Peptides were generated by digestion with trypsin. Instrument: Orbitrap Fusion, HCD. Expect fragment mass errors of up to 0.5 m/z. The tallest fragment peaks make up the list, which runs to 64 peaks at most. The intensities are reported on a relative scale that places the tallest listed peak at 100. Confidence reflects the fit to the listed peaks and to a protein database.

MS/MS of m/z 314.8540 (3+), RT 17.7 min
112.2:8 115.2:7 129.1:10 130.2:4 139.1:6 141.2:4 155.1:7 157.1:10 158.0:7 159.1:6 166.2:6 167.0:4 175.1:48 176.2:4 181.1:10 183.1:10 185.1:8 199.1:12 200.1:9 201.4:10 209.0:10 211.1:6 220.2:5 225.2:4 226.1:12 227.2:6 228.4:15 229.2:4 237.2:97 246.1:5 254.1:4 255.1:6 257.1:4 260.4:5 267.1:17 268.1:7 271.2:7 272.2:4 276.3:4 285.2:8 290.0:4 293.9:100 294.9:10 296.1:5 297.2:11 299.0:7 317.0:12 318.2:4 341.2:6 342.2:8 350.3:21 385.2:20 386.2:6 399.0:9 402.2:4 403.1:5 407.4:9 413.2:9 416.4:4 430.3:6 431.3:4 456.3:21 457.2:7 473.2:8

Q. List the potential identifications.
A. ENILAARR, probability 99%

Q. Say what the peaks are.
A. 293.9 is y(5)²⁺ | 237.2 is y(4)²⁺ | 175.1 is y(1) | 350.3 is y(6)²⁺ | 385.2 is b(7)²⁺ or y(3)-NH3 | 226.1 is b(2)-H2O | 407.4 is y(7)²⁺ | 473.2 is y(4) | 402.2 is y(3)

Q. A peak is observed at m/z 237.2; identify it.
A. The peak at m/z 237.2 is y(4)²⁺: the last 4 residues (AARR), charge 2+.

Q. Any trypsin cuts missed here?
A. 1 in total, after R7.

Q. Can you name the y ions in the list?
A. y1, y3, y4, y5, y6 and y7.